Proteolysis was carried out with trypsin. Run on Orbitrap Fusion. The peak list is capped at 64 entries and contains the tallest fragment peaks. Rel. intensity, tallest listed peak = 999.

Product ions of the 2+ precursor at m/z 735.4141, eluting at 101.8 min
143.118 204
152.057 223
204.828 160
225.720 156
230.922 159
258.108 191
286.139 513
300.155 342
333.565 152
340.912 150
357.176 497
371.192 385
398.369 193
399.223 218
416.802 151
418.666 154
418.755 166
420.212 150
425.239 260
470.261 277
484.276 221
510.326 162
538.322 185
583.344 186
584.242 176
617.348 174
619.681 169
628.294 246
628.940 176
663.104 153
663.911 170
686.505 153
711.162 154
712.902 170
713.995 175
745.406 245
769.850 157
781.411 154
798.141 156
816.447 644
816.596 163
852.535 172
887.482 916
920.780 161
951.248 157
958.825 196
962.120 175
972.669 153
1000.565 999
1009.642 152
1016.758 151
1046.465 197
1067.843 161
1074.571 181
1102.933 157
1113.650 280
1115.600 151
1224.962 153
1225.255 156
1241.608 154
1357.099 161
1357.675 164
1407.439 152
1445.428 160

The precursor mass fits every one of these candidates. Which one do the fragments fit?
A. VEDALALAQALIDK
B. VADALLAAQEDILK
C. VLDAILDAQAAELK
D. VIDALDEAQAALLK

B, namely VADALLAAQEDILK. The b and y ion matches total 0 for A, 10 for B, 1 for C and 1 for D.

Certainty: 99%
Peaks accounted for:
- 1000.565: y9
- 887.482: y8
- 816.447: y7
- 286.139: b3
- 357.176: b4
- 371.192: ADAL internal
- 300.155: DAL internal
- 1113.650: y10
- 470.261: b5
- 745.406: y6
- 143.118: a2
- 258.108: ADA internal
- 583.344: b6
- 617.348: y5